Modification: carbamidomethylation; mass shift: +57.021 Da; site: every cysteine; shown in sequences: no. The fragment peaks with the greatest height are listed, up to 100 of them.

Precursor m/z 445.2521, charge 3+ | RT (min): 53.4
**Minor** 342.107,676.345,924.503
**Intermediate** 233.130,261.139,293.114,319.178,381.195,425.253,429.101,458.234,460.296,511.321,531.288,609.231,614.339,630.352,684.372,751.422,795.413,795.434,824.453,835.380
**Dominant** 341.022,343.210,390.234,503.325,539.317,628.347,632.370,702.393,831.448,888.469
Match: KLAPEYEIAATK [fairly confident, 90%]
Calculated mass: 1332.7289 Da
Share of listed intensity explained: 40%
Backbone bonds with an ion: 4 of 11
Taxon: Xenopus laevis
Order taken from the database: K1-E5, A9-K12
What each peak is: 390.234 y4 | 503.325 y5 | 539.317 b5 | 632.370 y6 | 684.372 b6-H2O | 702.393 b6 | 795.434 y7 | 831.448 b7

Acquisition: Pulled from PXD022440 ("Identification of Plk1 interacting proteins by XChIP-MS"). The sample is from Xenopus laevis. Conditions of this sample: material: chromatin immunoprecipitate from sperm nuclei replicated in egg extract; extract: formaldehyde cross-linked chromatin immunoprecipitation, in-gel tryptic digest. The protease used was trypsin. Analysis was carried out on TripleTOF 4600.